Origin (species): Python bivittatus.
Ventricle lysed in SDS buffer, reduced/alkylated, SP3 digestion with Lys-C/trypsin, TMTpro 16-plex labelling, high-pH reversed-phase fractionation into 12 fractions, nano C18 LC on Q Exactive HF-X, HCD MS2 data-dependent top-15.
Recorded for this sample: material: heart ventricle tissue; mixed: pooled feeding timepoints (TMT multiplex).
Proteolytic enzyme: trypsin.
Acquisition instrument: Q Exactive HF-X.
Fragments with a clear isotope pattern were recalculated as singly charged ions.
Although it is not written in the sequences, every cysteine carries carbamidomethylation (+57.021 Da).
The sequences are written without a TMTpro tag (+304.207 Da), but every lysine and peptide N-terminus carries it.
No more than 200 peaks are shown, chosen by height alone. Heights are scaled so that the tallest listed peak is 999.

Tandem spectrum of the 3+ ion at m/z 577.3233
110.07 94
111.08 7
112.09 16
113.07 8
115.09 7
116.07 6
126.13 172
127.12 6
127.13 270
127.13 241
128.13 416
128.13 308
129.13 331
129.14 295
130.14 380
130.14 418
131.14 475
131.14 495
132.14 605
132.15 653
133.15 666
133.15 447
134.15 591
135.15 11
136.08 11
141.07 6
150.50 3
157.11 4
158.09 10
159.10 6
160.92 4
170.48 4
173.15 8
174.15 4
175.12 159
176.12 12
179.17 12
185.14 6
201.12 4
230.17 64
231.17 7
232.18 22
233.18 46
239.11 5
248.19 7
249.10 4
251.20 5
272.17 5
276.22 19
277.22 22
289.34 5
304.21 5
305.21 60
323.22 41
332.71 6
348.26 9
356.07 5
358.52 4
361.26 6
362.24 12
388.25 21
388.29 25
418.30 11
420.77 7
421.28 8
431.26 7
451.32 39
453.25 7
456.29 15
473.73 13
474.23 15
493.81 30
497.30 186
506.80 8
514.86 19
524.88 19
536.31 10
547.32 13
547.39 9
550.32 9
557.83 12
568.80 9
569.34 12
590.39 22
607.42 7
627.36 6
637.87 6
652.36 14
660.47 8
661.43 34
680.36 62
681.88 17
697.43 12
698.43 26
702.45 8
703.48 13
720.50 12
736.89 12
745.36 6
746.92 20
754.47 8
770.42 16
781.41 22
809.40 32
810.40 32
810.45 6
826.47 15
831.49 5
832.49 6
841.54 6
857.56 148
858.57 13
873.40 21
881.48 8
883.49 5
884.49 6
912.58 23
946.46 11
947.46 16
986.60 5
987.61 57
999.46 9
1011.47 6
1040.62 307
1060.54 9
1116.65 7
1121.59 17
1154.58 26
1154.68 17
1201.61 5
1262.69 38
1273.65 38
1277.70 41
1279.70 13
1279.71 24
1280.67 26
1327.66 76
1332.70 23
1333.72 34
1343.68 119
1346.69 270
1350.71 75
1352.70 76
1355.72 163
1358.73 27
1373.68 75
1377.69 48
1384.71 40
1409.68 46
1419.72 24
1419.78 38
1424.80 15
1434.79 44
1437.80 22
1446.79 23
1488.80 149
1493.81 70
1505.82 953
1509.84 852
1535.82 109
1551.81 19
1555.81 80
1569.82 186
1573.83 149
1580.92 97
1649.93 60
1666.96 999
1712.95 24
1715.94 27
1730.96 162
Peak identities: 175.12 [y_1], 607.42 [y_2], 304.21 [y_2(2+)], 720.50 [y_3], 857.56 [y_4], 986.60 [y_5], 493.81 [y_5(2+)], 873.40 [b_4], 157.11 [y_1-18], 158.09 [y_1-17], 590.39 [y_2-17], 703.48 [y_3-17], 420.77 [y_4-17(2+)], 680.36 [b_3-64], 809.40 [b_4-64], 946.46 [b_5-64], 110.07 [imm(H)], 112.09 [imm(R-17)], 136.08 [imm(Y)], 305.21 [cleaved tag], 126.13 [reporter], 127.12 [reporter], 127.13 [reporter], 127.13 [reporter], 128.13 [reporter], 128.13 [reporter], 129.13 [reporter], 129.14 [reporter], 130.14 [reporter], 130.14 [reporter], 131.14 [reporter], 131.14 [reporter], 132.14 [reporter], 132.15 [reporter], 133.15 [reporter], 133.15 [reporter], 134.15 [reporter], 135.15 [reporter], 111.08 [imm(H) M+1], 176.12 [y_1 M+1], 810.40 [b_4-64 M+1], 858.57 [y_4 M+1]
Leading candidate: M[Oxidation]YEEHLKR
Posterior probability: 0.90
Precursor error: +0.1 ppm
Intensity explained: 52%
Taxon: Python bivittatus
Observed mass: 1728.948 Da
Order not shown by the fragments: M1-E3